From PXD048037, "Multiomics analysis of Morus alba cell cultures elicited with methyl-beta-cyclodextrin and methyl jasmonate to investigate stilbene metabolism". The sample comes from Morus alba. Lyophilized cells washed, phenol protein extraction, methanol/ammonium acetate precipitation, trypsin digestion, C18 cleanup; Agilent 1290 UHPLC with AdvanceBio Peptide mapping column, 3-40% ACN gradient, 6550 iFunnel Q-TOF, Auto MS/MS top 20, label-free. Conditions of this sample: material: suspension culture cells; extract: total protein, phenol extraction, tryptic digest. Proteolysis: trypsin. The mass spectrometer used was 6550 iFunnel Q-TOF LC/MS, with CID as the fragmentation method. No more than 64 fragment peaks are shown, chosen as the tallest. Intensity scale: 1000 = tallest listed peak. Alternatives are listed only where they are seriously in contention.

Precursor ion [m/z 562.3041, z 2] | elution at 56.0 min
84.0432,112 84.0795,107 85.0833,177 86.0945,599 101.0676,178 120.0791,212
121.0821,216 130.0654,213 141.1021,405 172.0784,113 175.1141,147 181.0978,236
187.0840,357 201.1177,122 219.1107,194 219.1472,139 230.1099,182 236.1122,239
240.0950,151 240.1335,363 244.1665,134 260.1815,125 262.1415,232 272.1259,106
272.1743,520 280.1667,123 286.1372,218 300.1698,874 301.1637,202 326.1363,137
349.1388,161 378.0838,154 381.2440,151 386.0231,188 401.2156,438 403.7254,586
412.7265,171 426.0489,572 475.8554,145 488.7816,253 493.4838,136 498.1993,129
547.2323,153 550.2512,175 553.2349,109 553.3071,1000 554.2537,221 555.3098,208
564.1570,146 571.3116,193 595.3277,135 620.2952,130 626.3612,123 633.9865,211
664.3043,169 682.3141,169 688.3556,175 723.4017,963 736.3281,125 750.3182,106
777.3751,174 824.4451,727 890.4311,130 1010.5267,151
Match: IWTPAPDVPK
Match probability: 0.90
Not ruled out: none
Mods: none | Formula: C54H82N12O14 | Monoisotopic mass: 1122.6073 Da | Precursor mass error: -12.2 ppm | Matched intensity: 41% | Cleavages seen: 6 of 9 | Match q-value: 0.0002
Ion assignments: Imm-K-NH3 (84.0795) | Imm-L/I (86.0945) | y2 (244.1665) | a2 (272.1743) | b2 (300.1698) | b3 (401.2156) | y8-H2O^2+ (403.7254) | y8^2+ (412.7265) | parent-H2O^2+ (553.3071) | y5 (555.3098) | y6 (626.3612) | y7 (723.4017) | y8 (824.4451) | y9 (1010.5267)